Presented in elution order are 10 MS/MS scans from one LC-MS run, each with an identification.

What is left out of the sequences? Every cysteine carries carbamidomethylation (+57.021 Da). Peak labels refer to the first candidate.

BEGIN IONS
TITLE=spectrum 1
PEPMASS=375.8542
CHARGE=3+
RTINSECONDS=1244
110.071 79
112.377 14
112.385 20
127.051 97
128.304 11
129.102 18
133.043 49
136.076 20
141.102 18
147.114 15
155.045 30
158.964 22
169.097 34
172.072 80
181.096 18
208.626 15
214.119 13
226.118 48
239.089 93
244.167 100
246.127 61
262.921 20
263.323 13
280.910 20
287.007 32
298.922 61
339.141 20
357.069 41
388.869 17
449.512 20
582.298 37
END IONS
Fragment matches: 147.114 -> y1, 244.167 -> y2, 582.298 -> y5, 172.072 -> b2, 129.102 -> y1-H2O, 226.118 -> y4-NH3^2, 155.045 -> b2-NH3, 339.141 -> internal NSH, 110.071 -> immonium H, 133.043 -> immonium C(cam)
Hits:
#1 GNVCLNSHPK, fairly confident, 90%
Elemental formula: C46H76N16O15S
Protein match: Trans-2-enoyl-CoA reductase [NADH] (fabV, S5ZPF0)
Measured neutral mass: 1124.541 Da

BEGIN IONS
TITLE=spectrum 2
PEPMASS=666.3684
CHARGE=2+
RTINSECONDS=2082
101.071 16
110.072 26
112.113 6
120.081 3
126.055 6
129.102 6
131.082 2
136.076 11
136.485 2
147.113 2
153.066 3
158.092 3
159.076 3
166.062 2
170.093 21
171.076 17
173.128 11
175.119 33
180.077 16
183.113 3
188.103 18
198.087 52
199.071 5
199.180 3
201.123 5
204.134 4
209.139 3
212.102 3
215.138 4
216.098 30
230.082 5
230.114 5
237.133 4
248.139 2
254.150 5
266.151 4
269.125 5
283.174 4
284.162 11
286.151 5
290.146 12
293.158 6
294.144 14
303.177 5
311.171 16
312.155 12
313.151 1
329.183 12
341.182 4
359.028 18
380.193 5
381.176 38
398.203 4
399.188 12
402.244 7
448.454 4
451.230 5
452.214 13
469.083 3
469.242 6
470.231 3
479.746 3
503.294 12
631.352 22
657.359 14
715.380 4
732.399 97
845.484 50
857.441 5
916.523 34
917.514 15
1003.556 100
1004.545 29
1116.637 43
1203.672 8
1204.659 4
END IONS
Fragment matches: 175.119 -> y1, 303.177 -> y2, 402.244 -> y3, 503.294 -> y4, 631.352 -> y5, 732.399 -> y6, 845.484 -> y7, 916.523 -> y8, 1003.556 -> y9, 1116.637 -> y10, 1203.672 -> y11, 216.098 -> b2, 329.183 -> b3, 158.092 -> y1-NH3, 286.151 -> y2-NH3, 715.380 -> y6-NH3, 198.087 -> b2-H2O, 199.071 -> b2-NH3, 311.171 -> b3-H2O, 312.155 -> b3-NH3, 398.203 -> b4-H2O, 399.188 -> b4-NH3, 469.242 -> b5-H2O, 101.071 -> a1, 188.103 -> a2, 657.359 -> p-H2O^2, 131.082 -> internal SA-CO, 159.076 -> internal SA, 173.128 -> internal SI-CO, 183.113 -> internal SI-H2O, 201.123 -> internal SI, 212.102 -> internal TQ-H2O, 215.138 -> internal IT, 230.114 -> internal TQ
Hits:
#1 QSISAITQTVQR, confident, 99%
Elemental formula: C55H98N18O20
Protein match: Adenylate/guanylate cyclase catalytic (TPE_0017, S5ZR62)
Measured neutral mass: 1330.722 Da

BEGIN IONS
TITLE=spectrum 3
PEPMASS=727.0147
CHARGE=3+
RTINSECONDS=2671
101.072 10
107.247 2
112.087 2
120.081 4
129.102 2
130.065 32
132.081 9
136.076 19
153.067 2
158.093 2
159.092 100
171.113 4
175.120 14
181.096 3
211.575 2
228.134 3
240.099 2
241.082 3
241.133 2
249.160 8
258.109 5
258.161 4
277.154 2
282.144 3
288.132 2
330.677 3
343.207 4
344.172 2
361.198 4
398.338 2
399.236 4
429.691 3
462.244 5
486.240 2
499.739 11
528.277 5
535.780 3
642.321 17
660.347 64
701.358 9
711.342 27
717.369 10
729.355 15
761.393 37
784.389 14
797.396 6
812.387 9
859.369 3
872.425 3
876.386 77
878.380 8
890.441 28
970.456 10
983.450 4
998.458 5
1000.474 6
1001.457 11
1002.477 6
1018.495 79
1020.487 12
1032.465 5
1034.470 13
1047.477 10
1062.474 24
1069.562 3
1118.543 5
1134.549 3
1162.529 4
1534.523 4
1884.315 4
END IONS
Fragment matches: 175.120 -> y1, 361.198 -> y2, 462.244 -> y3, 660.347 -> y5, 330.677 -> y5^2, 761.393 -> y6, 890.441 -> y7, 1018.495 -> y8, 399.236 -> b3, 528.277 -> b4, 642.321 -> b5, 729.355 -> b6, 876.386 -> b7, 1062.474 -> b8, 158.093 -> y1-NH3, 344.172 -> y2-NH3, 872.425 -> y7-H2O, 1000.474 -> y8-H2O, 1001.457 -> y8-NH3, 711.342 -> b6-H2O, 812.387 -> b7-CH4SO, 859.369 -> b7-NH3, 429.691 -> b7-H2O^2, 701.358 -> a6, 1034.470 -> a8, 228.134 -> internal VQ, 240.099 -> internal QE-H2O, 258.109 -> internal QE, 288.132 -> internal TW, 101.072 -> immonium Q, 112.087 -> immonium R-NH3, 159.092 -> immonium W
Hits:
#1 RLEENSM[Oxidation]WVQETPTTWR, confident, 99%
Elemental formula: C94H143N27O31S
Protein match: Rubrerythrin (TPE_1538, S6A051)
Measured neutral mass: 2178.022 Da

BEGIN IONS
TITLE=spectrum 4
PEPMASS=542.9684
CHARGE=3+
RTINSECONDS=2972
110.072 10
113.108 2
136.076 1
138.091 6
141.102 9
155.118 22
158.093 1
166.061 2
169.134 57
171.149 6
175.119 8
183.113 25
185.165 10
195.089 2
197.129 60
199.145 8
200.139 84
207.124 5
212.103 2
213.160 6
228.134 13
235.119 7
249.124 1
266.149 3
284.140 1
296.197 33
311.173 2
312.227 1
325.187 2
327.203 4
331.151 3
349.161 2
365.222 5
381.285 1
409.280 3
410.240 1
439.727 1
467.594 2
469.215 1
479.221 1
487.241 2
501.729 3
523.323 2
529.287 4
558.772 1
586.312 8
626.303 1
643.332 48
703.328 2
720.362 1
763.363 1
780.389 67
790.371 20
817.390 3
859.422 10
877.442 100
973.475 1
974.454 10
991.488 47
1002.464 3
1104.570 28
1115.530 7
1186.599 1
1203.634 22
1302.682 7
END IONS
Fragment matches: 175.119 -> y1, 529.287 -> y4, 586.312 -> y5, 643.332 -> y6, 780.389 -> y7, 877.442 -> y8, 991.488 -> y9, 1104.570 -> y10, 1203.634 -> y11, 228.134 -> b2, 325.187 -> b3, 523.323 -> b5, 158.093 -> y1-NH3, 626.303 -> y6-NH3, 763.363 -> y7-NH3, 974.454 -> y9-NH3, 200.139 -> a2, 169.134 -> internal PV-CO, 171.149 -> internal VV-CO, 185.165 -> internal VI-CO, 195.089 -> internal HG, 197.129 -> internal PV, 199.145 -> internal VV, 207.124 -> internal PH-CO, 212.103 -> internal NP, 213.160 -> internal VI, 235.119 -> internal PH, 284.140 -> internal PW, 296.197 -> internal PVV, 312.227 -> internal VVI, 327.203 -> internal VIN, 349.161 -> internal NPH, 409.280 -> internal LPVV, 110.072 -> immonium H
Hits:
#1 NLPVVINPHGGPWAR, confident, 99%
Elemental formula: C75H115N23O18
Protein match: Peptidase S9 prolyl oligopeptidase active sitedomain-containing protein (TPE_2272, S6A4T1)
Measured neutral mass: 1625.883 Da

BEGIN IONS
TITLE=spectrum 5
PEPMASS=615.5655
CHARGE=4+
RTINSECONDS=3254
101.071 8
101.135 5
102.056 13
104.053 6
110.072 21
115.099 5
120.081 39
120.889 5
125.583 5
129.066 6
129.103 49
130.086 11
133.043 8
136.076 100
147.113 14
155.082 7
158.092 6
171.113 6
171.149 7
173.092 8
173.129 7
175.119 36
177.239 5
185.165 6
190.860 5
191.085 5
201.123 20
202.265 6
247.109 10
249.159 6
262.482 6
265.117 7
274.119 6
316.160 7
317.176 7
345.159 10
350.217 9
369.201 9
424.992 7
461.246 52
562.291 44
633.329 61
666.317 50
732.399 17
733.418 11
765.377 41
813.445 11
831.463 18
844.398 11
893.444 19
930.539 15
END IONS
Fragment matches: 175.119 -> y1, 461.246 -> y5, 562.291 -> y6, 633.329 -> y7, 732.399 -> y8, 831.463 -> y9, 930.539 -> y10, 350.217 -> b3, 666.317 -> b7, 765.377 -> b8, 893.444 -> b9, 158.092 -> y1-NH3, 316.160 -> y3-NH3, 813.445 -> y9-H2O, 185.165 -> a2, 129.066 -> internal GA, 155.082 -> internal AT-H2O, 171.113 -> internal AV, 173.092 -> internal AT, 274.119 -> internal CL, 345.159 -> internal CLA, 101.071 -> immonium Q, 102.056 -> immonium E, 110.072 -> immonium H, 133.043 -> immonium C(cam), 136.076 -> immonium Y
Hits:
#1 IVHGSDGVQYECLAVVVATGASAR, fairly confident, 90%
Elemental formula: C105H171N31O35S
Protein match: Thioredoxin reductase (trxB, S6A3N3)
Measured neutral mass: 2458.233 Da

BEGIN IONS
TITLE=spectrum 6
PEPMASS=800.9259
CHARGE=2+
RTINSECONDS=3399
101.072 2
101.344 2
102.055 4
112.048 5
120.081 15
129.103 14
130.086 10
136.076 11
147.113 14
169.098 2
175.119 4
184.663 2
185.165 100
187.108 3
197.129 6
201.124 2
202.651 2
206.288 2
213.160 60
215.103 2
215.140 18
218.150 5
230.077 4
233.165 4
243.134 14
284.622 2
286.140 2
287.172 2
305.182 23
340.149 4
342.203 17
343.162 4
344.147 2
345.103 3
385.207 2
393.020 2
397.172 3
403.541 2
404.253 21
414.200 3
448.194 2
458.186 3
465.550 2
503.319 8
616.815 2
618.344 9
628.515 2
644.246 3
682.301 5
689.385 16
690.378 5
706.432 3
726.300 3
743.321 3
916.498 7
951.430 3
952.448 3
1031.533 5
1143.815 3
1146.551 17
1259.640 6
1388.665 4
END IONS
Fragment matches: 147.113 -> y1, 218.150 -> y2, 305.182 -> y3, 404.253 -> y4, 503.319 -> y5, 618.344 -> y6, 689.385 -> y7, 916.498 -> y9, 1031.533 -> y10, 1146.551 -> y11, 1259.640 -> y12, 1388.665 -> y13, 213.160 -> b2, 342.203 -> b3, 129.103 -> y1-H2O, 130.086 -> y1-NH3, 201.124 -> y2-NH3, 287.172 -> y3-H2O, 185.165 -> a2, 169.098 -> internal VS-H2O, 187.108 -> internal VS, 215.103 -> internal DV, 215.140 -> internal IE-CO, 230.077 -> internal DN, 243.134 -> internal IE, 286.140 -> internal ADV, 343.162 -> internal DNL, 344.147 -> internal LDD, 345.103 -> internal DDN, 385.207 -> internal ADVV, 414.200 -> internal DNLA, 458.186 -> internal LDDN, 102.055 -> immonium E
Hits:
#1 VIELDDNLADVVSAK, confident, 99%
Elemental formula: C69H117N17O26
Protein match: TPR protein (TPE_1261, S6A3P5)
Measured neutral mass: 1599.837 Da

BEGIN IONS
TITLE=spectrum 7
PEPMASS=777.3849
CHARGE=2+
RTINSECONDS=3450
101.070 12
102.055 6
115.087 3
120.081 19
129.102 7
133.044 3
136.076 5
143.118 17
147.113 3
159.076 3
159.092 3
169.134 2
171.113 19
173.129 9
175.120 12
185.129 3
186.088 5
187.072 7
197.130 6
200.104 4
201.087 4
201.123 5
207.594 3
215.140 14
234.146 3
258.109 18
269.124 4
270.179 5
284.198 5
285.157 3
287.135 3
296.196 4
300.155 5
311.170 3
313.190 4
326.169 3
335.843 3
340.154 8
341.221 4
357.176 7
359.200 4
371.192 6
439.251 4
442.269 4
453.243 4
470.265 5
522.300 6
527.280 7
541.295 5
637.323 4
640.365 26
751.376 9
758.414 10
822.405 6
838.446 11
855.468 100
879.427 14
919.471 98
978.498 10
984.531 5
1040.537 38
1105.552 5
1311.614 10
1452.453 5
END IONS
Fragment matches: 175.120 -> y1, 522.300 -> y4, 637.323 -> y5, 751.376 -> y6, 879.427 -> y7, 978.498 -> y8, 1311.614 -> y11, 340.154 -> b3-H2O, 102.055 -> a1, 215.140 -> a2, 101.070 -> immonium Q, 120.081 -> immonium F
Hits:
#1 EIDAFVQNDFSLR, confident, 99%
Elemental formula: C69H104N18O23
Protein match: ABC-2 type transporter transmembrane domain-containing protein (TPE_0789, S5ZT38)
Measured neutral mass: 1552.755 Da

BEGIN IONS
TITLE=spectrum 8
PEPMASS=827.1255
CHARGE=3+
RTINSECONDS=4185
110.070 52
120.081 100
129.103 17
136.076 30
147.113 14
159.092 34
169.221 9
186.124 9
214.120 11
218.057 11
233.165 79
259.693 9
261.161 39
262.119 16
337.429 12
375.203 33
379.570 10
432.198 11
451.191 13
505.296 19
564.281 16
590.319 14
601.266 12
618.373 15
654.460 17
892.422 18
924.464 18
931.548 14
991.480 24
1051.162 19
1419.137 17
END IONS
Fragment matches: 147.113 -> y1, 505.296 -> y5, 618.373 -> y6, 931.548 -> y9, 261.161 -> b2, 375.203 -> b3, 924.464 -> b8, 129.103 -> y1-H2O, 233.165 -> a2, 186.124 -> internal NV-CO, 214.120 -> internal NV, 262.119 -> internal FN, 451.191 -> internal SPEH, 110.070 -> immonium H, 120.081 -> immonium F
Hits:
#1 IFNVSPEHIIVGNGAAELISSLAK, fairly confident, 90%
Elemental formula: C112H183N29O34
Protein match: Aminotransferase (TPE_1960, S6A8U4)
Measured neutral mass: 2478.355 Da

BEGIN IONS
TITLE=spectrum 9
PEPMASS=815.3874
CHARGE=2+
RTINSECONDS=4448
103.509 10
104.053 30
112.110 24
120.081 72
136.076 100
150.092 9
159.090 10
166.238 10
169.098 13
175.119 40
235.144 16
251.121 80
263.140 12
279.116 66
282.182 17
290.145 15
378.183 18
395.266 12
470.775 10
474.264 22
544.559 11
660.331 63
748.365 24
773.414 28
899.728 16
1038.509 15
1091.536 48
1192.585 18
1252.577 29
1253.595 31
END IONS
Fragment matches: 175.119 -> y1, 290.145 -> y2, 748.365 -> y6, 1252.577 -> y10, 279.116 -> b2, 378.183 -> b3, 251.121 -> a2, 104.053 -> immonium M, 120.081 -> immonium F
Hits:
#1 MFVFEDIVMLDDR, fairly confident, 90%
Elemental formula: C73H112N16O22S2
Measured neutral mass: 1628.760 Da

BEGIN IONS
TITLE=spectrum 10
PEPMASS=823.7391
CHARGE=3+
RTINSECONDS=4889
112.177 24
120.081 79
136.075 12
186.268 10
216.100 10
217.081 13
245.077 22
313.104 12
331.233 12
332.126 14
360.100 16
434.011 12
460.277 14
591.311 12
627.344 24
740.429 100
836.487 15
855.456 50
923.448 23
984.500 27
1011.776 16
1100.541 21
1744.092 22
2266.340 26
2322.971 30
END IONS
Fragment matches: 331.233 -> y3, 460.277 -> y4, 591.311 -> y5, 627.344 -> b5, 740.429 -> b6, 855.456 -> b7, 984.500 -> b8, 217.081 -> internal DT, 245.077 -> internal DE, 332.126 -> internal MEA, 360.100 -> internal DED, 120.081 -> immonium F
Hits:
#1 RLDELIDEDTQAFNAFMEALK, fairly confident, 90%
Elemental formula: C108H169N27O37S
Protein match: Formiminotransferase-cyclodeaminase (TPE_0399, S5ZS57)
Measured neutral mass: 2468.195 Da

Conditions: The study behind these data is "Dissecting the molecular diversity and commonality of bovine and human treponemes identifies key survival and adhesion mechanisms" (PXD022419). Recorded for this sample: organism: Treponema pedis; material: cell pellet. The sample was digested using trypsin. Mass spectrometer used: Q Exactive.